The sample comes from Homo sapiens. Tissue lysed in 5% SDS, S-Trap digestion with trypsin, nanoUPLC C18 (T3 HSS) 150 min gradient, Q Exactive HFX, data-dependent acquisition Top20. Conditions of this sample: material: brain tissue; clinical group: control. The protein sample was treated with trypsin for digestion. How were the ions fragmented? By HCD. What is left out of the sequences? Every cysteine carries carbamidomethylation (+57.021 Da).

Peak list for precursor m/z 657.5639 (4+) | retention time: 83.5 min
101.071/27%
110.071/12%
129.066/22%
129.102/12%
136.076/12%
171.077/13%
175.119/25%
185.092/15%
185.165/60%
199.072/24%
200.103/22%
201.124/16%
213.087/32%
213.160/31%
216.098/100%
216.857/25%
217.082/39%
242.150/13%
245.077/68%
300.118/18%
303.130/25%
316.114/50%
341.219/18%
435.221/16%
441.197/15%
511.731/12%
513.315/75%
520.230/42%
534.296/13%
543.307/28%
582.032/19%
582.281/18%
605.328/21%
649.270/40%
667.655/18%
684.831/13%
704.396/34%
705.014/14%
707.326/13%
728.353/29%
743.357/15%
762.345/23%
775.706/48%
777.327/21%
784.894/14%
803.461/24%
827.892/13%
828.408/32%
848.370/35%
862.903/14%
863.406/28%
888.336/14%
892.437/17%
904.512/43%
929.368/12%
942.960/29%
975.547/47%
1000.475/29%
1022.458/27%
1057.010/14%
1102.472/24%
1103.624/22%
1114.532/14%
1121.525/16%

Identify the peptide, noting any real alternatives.
TNSPDLDTQSLSHSSGTDRDPLQR
Probability: 99%

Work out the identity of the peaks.
- y1+, 175.119
- y4+, 513.315
- y12++, 684.831
- y13++, 728.353
- y14++, 784.894
- y15++, 828.408
- y16++, 892.437
- y17++, 942.960
- y18++, 1000.475
- y19++, 1057.010
- y19+++, 705.014
- y20++, 1114.532
- y20+++, 743.357
- y21++++, 582.032
- b2+, 216.098
- b3+, 303.130
- b2-NH3+, 199.072
- internal SPD, 300.118
- internal PDLD, 441.197
- immonium Q, 101.071
- immonium H, 110.071
- y21++++ isotope, 582.281
Further peaks fit a co-eluting peptide: VLQATVVAVGSGSK [z=2] - b2+ 213.160, b3+ 341.219, y5+ 435.221, y7+ 605.328, y8+ 704.396, y9+ 803.461, y10+ 904.512, y11+ 975.547